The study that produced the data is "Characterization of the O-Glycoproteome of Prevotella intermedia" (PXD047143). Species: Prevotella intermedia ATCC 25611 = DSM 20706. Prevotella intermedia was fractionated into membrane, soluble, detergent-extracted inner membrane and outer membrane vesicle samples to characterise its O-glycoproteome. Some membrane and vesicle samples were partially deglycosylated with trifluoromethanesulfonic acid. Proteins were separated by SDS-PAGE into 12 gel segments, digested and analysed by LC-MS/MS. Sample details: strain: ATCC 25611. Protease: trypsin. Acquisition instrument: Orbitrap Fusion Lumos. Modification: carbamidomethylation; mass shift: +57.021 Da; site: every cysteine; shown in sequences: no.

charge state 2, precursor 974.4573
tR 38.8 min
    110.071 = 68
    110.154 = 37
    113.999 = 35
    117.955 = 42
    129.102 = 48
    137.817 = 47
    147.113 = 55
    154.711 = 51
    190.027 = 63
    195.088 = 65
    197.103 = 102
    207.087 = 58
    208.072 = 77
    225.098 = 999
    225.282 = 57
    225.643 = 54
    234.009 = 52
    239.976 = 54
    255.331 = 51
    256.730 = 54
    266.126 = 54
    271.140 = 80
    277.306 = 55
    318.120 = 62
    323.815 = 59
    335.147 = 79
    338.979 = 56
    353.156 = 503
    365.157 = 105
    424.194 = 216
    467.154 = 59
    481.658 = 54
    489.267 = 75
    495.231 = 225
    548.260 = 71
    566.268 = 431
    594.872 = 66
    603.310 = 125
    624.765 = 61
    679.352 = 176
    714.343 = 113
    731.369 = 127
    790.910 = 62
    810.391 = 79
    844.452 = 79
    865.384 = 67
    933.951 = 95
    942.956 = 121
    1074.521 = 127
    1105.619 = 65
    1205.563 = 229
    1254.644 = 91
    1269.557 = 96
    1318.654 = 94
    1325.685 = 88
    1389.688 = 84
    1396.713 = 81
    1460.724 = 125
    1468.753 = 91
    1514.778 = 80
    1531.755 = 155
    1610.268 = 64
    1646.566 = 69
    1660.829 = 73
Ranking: {"SHQAAAIMM[Oxidation]M[Oxidation]IQNNLDK": "90%"}
PTMs: oxidation on M9 and oxidation on M10
Precursor error: -0.6 ppm
Explained intensity: 66%
Cleavages seen: 12 of 16
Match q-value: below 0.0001
Protein match: Urocanate hydratase (hutU, A0A2A6EE48)
Residues: 99-115
Species: Prevotella intermedia
Residues the ladder does not order: S1-H2, N14-D16
Identified fragments:
| m/z | ion |
|---|---|
| 110.071 | Imm-H |
| 129.102 | y1-18 |
| 147.113 | y1 |
| 197.103 | a2 |
| 207.087 | b2-18 |
| 225.098 | b2 |
| 266.126 | int. HQ |
| 271.140 | int. QAA |
| 335.147 | b3-18 |
| 353.156 | b3 |
| 424.194 | b4 |
| 489.267 | y4 |
| 495.231 | b5 |
| 548.260 | b6-18 |
| 566.268 | b6 |
| 603.310 | y5 |
| 679.352 | b7 |
| 714.343 | y6-17 |
| 731.369 | y6 |
| 810.391 | b8 |
| 844.452 | y7 |
| 1074.521 | y9-64 |
| 1205.563 | y10-64 |
| 1269.557 | y10 |
| 1318.654 | y11-64 |
| 1389.688 | y12-64 |
| 1460.724 | y13-64 |
| 1531.755 | y14-64 |